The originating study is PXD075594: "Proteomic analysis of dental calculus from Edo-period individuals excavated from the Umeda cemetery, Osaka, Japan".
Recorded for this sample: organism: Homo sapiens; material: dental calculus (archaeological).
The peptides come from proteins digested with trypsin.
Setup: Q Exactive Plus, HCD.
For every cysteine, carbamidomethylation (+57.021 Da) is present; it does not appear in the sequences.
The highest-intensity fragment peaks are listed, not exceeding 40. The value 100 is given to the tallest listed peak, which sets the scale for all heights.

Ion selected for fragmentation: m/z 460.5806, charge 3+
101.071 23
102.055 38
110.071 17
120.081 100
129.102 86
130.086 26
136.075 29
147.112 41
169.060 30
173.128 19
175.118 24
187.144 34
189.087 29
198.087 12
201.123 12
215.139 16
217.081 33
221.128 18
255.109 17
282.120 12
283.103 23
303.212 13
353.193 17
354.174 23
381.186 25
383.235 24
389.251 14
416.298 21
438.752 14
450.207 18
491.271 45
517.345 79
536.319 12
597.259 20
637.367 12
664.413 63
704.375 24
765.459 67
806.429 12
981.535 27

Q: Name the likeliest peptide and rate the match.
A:
1) QGGGVSETFTIRK [99%]

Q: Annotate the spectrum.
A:
ion	m/z
y1	147.11
y2	303.21
y3	416.30
y4	517.35
y5	664.41
y6	765.46
y6 2+	383.24
y8	981.54
y8 2+	491.27
y1-H2O	129.10
y1-NH3	130.09
y7-H2O 2+	438.75
b2-NH3	169.06
b4-H2O	282.12
b4-NH3	283.10
b5-H2O	381.19
b7-H2O	597.26
a1	101.07
int. TI-CO	187.14
int. SE-CO	189.09
int. TI	215.14
int. SE	217.08
immonium E	102.06
immonium F	120.08

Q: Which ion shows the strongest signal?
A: m/z 120.081 is due to immonium F, that is, the immonium ion of phenylalanine.

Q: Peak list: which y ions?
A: y1, y2, y3, y4, y5, y6 and y8.

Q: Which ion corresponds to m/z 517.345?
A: The signal at m/z 517.345 is annotated y4: the last 4 residues (TIRK), charge 1+.